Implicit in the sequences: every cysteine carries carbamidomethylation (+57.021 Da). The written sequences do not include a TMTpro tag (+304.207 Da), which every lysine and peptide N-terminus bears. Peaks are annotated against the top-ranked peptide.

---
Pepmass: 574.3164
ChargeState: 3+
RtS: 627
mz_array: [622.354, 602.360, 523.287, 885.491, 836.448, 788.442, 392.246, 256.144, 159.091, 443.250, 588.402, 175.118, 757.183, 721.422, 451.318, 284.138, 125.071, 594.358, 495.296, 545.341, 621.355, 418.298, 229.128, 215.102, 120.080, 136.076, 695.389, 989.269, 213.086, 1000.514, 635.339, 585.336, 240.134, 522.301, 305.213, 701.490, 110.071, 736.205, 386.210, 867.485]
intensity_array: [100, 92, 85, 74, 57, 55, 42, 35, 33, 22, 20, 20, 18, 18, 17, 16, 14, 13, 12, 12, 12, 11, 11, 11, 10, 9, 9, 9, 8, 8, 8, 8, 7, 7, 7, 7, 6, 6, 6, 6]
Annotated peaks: 175.118 (y1 +R); 545.341 (y5); 602.360 (y6 +G); 788.442 (y7 +W); 885.491 (y8 +P); 443.250 (y8^2+); 1000.514 (y9 +D); 392.246 (b1 +S); 523.287 (b2 +M); 622.354 (b3 +V); 721.422 (b4 +V); 836.448 (b5 +D); 229.128 (y2-NH3); 585.336 (y6-NH3); 386.210 (y7-NH3^2+); 867.485 (y8-H2O); 495.296 (a2); 594.358 (a3); 213.086 (int DP); 215.102 (int VD); 256.144 (int PW-CO); 284.138 (int PW); 159.091 (imm(W)); 305.213 (tag ion)
Best match: SMVVDPWGTVVAR [99%]
Modified residues: only the fixed ones; Calculated mass: 1719.9303 Da; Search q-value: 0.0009; Source protein: Deaminated glutathione amidase (NIT1, Q86X76); Precursor neutral mass: 1719.927 Da

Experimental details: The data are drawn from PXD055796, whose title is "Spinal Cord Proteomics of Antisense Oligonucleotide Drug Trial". Source organism: Homo sapiens. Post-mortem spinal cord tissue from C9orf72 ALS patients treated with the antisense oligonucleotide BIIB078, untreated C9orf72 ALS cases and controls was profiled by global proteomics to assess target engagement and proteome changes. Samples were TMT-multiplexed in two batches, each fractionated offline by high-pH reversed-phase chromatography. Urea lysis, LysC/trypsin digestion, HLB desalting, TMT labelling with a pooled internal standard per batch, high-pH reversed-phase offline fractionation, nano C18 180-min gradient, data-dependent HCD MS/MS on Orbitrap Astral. The sample: run type: fraction series; material: spinal cord tissue; extract: high-pH reversed-phase peptide fraction; fraction: 06. Cleavage enzyme: trypsin. The fragmentation method was HCD, and the measurements were made on Orbitrap Astral.